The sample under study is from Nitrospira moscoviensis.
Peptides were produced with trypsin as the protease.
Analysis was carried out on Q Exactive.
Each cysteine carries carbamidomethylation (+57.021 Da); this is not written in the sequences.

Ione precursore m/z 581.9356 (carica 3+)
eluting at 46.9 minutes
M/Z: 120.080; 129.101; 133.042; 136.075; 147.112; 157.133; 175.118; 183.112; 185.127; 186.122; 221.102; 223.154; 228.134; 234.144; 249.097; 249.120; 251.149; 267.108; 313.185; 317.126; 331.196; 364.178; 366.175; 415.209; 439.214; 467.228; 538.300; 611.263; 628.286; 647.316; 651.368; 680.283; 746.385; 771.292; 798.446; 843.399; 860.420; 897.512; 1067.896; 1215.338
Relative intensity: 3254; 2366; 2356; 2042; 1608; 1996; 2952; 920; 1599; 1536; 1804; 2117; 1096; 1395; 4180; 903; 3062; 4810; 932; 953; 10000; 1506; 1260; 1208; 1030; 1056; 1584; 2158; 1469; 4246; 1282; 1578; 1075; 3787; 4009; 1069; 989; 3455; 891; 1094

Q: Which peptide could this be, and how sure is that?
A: HLMGGDCLNVGCVPSK
Match confidence: 0.99

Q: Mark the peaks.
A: 129.101 y1-H2O | 133.042 imm. C(cam) | 147.112 y1 | 223.154 a2 | 228.134 internal LN | 234.144 y2 | 251.149 b2 | 313.185 y3-H2O | 317.126 internal VGC | 331.196 y3 | 364.178 b3-H2O | 439.214 b4 | 611.263 b6 | 647.316 y6 | 746.385 y7 | 771.292 b7 | 843.399 y8-NH3 | 860.420 y8

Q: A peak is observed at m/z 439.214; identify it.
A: What appears at m/z 439.214 is b4, namely the first 4 residues (HLMG), charge 1+.

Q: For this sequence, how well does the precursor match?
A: m/z calculated: 581.9374. Resulting error: -3.0 ppm.

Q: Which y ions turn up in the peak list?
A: y1, y2, y3, y6, y7 and y8.

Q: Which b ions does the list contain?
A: b2, b4, b6 and b7.